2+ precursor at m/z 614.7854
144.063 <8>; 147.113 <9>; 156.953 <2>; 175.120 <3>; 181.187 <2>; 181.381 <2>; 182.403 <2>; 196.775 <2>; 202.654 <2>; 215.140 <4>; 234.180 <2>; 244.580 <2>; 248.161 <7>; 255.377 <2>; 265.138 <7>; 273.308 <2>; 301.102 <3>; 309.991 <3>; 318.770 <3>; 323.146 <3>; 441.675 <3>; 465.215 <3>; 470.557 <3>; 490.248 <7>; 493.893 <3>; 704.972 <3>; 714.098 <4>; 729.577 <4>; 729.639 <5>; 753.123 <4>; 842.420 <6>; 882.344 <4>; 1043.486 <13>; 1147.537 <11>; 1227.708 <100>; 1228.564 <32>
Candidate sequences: {"ANHPM[+15.9949]DAEVTK": 0.90}
Mods: oxidation on M5
Molecular formula: C50H81N15O19S
Calculated monoisotopic mass: 1227.5554 Da
Precursor mass error: +0.7 ppm
Share of listed intensity explained: 26%
Cleavages seen: 5 of 10
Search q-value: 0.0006
From protein: AP-2 complex subunit alpha-1 (Ap2a1, P17426)
Residues: 895-905
Protein's organism: Mus musculus
Residues the ladder does not order: A1-N2, P4-E8
Ion assignments:
- parent, 1228.564
- y9, 1043.486
- y1, 147.113
- y2, 248.161
- b8, 882.344
- b8²⁺, 441.675
- b3, 323.146

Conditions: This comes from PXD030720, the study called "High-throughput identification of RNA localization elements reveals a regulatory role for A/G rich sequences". Species: Mus musculus. Protein digestion was performed with trypsin. The instrument was Q Exactive HF. Processing: isotope clusters collapsed and converted to charge 1; other peaks left as measured.